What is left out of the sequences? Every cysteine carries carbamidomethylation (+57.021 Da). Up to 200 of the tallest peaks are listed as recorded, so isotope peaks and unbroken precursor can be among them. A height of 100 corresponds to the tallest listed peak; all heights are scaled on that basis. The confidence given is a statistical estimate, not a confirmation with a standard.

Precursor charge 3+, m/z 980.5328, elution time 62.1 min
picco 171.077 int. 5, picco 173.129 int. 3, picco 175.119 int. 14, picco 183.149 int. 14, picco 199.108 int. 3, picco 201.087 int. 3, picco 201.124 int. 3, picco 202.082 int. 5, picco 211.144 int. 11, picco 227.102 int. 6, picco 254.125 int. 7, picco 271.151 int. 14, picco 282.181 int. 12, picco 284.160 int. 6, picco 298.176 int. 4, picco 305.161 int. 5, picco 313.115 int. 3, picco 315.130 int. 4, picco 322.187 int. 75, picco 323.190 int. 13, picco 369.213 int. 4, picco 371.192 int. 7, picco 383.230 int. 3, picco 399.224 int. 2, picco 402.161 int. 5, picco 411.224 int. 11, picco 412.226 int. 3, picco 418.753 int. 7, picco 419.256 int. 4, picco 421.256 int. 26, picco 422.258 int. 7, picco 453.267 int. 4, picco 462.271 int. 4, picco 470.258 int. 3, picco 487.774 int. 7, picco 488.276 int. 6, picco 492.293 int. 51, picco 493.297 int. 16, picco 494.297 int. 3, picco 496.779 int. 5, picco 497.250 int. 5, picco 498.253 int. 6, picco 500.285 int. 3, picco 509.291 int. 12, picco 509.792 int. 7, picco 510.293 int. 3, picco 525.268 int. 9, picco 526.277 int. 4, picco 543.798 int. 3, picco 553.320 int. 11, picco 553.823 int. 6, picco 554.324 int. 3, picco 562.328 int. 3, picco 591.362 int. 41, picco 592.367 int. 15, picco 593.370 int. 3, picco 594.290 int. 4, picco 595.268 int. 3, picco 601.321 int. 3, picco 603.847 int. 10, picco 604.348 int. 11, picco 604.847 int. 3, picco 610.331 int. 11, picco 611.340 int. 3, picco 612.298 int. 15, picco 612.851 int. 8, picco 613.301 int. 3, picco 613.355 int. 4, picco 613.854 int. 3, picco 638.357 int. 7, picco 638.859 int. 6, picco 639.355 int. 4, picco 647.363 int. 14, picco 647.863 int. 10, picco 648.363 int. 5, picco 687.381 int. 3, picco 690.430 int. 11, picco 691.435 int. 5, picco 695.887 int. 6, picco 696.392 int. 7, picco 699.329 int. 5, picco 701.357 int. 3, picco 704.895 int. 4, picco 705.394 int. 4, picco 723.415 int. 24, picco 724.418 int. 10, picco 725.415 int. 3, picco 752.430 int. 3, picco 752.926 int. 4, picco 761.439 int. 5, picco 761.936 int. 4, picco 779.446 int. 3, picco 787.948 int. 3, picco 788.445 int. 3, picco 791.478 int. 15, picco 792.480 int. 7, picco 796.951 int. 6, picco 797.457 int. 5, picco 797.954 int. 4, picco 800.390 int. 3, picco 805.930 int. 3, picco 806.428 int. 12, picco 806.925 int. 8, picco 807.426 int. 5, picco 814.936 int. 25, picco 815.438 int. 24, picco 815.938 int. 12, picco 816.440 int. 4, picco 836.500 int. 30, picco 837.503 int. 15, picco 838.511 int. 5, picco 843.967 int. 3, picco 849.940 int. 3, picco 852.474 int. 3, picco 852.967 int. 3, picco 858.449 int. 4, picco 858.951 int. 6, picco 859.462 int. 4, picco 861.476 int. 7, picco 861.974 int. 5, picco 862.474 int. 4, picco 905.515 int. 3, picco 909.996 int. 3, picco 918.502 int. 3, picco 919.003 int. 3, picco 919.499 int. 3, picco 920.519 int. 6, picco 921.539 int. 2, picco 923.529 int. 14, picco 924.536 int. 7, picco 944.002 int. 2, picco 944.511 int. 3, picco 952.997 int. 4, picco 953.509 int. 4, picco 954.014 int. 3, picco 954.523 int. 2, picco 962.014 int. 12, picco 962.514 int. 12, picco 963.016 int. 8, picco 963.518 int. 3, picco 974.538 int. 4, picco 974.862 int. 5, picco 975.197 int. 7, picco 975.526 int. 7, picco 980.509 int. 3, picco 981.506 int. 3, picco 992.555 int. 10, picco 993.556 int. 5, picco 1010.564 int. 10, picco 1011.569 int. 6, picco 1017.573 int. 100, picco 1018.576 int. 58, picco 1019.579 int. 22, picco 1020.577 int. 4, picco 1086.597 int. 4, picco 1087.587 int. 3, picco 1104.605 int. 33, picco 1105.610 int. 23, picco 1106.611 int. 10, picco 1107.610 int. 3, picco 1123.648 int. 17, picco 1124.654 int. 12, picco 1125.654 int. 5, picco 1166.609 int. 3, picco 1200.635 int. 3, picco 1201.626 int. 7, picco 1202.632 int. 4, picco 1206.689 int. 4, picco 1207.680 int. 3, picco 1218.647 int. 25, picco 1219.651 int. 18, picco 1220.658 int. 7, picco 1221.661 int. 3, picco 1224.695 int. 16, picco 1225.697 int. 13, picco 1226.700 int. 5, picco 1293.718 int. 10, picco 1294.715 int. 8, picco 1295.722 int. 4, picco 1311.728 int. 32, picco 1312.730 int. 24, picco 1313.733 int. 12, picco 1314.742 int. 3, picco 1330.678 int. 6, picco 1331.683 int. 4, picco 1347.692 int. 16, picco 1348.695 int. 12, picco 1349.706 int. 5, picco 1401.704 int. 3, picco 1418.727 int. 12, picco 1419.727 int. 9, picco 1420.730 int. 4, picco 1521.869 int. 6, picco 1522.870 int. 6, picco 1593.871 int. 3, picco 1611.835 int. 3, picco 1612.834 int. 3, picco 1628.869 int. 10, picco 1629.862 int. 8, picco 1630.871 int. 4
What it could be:
#1 NRPELLLSSLTSPIAENSPETVVAVFR (99%)
Mods: none | Bonds covered: 24 of 26 | From protein: Protocadherin beta-7 (PCDHB7, Q9Y5E2) | Order taken from the database: N1-R2, P3-E4
Matched peaks: 173.129 int(LS-CO), 175.119 y1, 183.149 int(PI-CO), 199.108 int(PE-CO), 201.087 int(AE), 201.124 int(LS), 202.082 int(NS), 211.144 int(PI), 227.102 int(PE), 254.125 b2-NH3, 271.151 b2, 282.181 int(PIA), 298.176 int(SPI), 305.161 y2-NH3, 315.130 int(AEN), 322.187 y2, 323.190 y2 iso1, 369.213 int(SPIA), 399.224 int(LTSP), 402.161 int(AENS), 411.224 int(PIAE), 412.226 int(PIAE) iso1, 418.753 b7++, 419.256 b7++ iso1, 421.256 y3, 422.258 y3 iso1, 453.267 b8-H2O++, 462.271 b8++, 492.293 y4, 493.297 y4 iso1, 494.297 y4 iso2, 496.779 b9-H2O++, 497.250 b4, 500.285 y9-H2O++, 509.291 y9++, 509.792 y9++ iso1, 510.293 y9++ iso2, 525.268 int(PIAEN), 543.798 y10-H2O++, 553.320 b10-H2O++, 553.823 b10-H2O++ iso1, 554.324 b10-H2O++ iso2, 562.328 b10++, 591.362 y5, 592.367 y5 iso1, 593.370 y5 iso2, 603.847 b11-H2O++, 604.348 b11-H2O++ iso1, 604.847 b11-H2O++ iso2, 610.331 b5, 611.340 b5 iso1, 612.298 int(PIAENS), 612.851 b11++, 613.301 int(PIAENS) iso1, 613.355 b11++ iso1, 613.854 b11++ iso2, 647.363 b12-H2O++, 647.863 b12-H2O++ iso1, 648.363 b12-H2O++ iso2, 690.430 y6, 691.435 y6 iso1, 695.887 b13-H2O++, 696.392 b13-H2O++ iso1, 701.357 y13-NH3++, 704.895 b13++, 705.394 b13++ iso1, 723.415 b6, 724.418 b6 iso1, 725.415 b6 iso2, 752.430 b14-H2O++, 752.926 b14-NH3++, 761.439 b14++, 761.936 b14++ iso1, 787.948 b15-H2O++, 788.445 b15-H2O++ iso1, 791.478 y7, 792.480 y7 iso1, 796.951 b15++, 797.457 b15++ iso1, 797.954 b15++ iso2, 805.930 y15-H2O++, 806.428 y15-NH3++, 806.925 y15-NH3++ iso1, 807.426 y15-NH3++ iso2, 814.936 y15++, 815.438 y15++ iso1, 815.938 y15++ iso2, 816.440 y15++ iso3, 836.500 b7, 837.503 b7 iso1, 838.511 b7 iso2, 849.940 y16-NH3++, 852.474 b16-H2O++, 858.449 y16++, 858.951 y16++ iso1, 861.476 b16++, 861.974 b16++ iso1, 862.474 b16++ iso2, 905.515 b8-H2O, 918.502 b17++, 919.003 b17++ iso1, 919.499 b17++ iso2, 920.519 y8, 923.529 b8, 924.536 b8 iso1, 962.014 b18++, 962.514 b18++ iso1, 963.016 b18++ iso2, 963.518 b18++ iso3, 974.538 precursor-H2O+++, 992.555 b9-H2O, 993.556 b9-H2O iso1, 1010.564 b9, 1011.569 b9 iso1, 1017.573 y9, 1018.576 y9 iso1, 1019.579 y9 iso2, 1020.577 y9 iso3, 1086.597 y10-H2O, 1087.587 y10-NH3, 1104.605 y10, 1105.610 y10 iso1, 1106.611 y10 iso2, 1107.610 y10 iso3, 1123.648 b10, 1124.654 b10 iso1, 1125.654 b10 iso2, 1166.609 b22-NH3++, 1200.635 y11-H2O, 1201.626 y11-NH3, 1202.632 y11-NH3 iso1, 1206.689 b11-H2O, 1218.647 y11, 1219.651 y11 iso1, 1220.658 y11 iso2, 1221.661 y11 iso3, 1224.695 b11, 1225.697 b11 iso1, 1226.700 b11 iso2, 1293.718 b12-H2O, 1294.715 b12-H2O iso1, 1295.722 b12-H2O iso2, 1311.728 b12, 1312.730 b12 iso1, 1313.733 b12 iso2, 1314.742 b12 iso3, 1347.692 y12, 1348.695 y12 iso1, 1349.706 y12 iso2, 1401.704 y13-NH3, 1418.727 y13, 1419.727 y13 iso1, 1420.730 y13 iso2, 1521.869 b14, 1522.870 b14 iso1, 1611.835 y15-NH3, 1612.834 y15-NH3 iso1, 1628.869 y15, 1629.862 y15 iso1, 1630.871 y15 iso2

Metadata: The sample is from Homo sapiens. Fragmentation type: HCD.